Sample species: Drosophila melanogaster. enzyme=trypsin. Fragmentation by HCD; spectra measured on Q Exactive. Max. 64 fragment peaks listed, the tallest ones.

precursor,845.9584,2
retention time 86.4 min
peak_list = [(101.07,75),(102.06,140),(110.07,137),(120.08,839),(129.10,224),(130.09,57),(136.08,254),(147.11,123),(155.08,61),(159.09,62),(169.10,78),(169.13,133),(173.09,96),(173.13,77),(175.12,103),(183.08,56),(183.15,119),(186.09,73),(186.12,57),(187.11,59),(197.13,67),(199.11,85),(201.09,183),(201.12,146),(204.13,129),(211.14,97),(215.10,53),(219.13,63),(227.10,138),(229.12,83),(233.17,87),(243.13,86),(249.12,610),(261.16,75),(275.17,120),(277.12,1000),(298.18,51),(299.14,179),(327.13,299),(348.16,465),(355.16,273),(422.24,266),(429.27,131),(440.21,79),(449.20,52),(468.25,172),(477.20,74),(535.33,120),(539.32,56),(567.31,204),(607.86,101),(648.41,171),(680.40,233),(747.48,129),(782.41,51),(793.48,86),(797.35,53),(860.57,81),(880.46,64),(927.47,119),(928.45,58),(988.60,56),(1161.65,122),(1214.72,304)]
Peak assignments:
* 147.11 = y1 +K
* 204.13 = y2 +G
* 275.17 = y3 +A
* 422.24 = y4 +F
* 535.33 = y5 +I
* 648.41 = y6 +L
* 747.48 = y7 +V
* 860.57 = y8 +L
* 1214.72 = y11 +PEQ
* 607.86 = y11++
* 277.12 = b2 +FE
* 348.16 = b3 +A
* 477.20 = b4 +E
* 129.10 = y1-H2O
* 130.09 = y1-NH3
* 186.12 = y2-H2O
* 187.11 = y2-NH3
* 249.12 = a2
* 449.20 = a4
* 173.09 = int(EA-CO)
* 183.08 = int(EA-H2O)
* 199.11 = int(EP-CO)
* 201.09 = int(EA)
* 227.10 = int(EP)
* 233.17 = int(IF-CO)
* 261.16 = int(IF)
* 355.16 = int(PEQ)
* 468.25 = int(PEQL)
* 567.31 = int(PEQLV)
* 680.40 = int(PEQLVL)
* 101.07 = immonium Q
* 102.06 = immonium E
* 120.08 = immonium F
Putative IDs:
  FEAEPEQLVLIFAGK, near certain
Modified residues: none; Calculated mass: 1689.8978 Da; Intensity explained: 69%; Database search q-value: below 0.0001; Observed mass: 1689.902 Da; Order not shown by the fragments: F1-E2, P5-Q7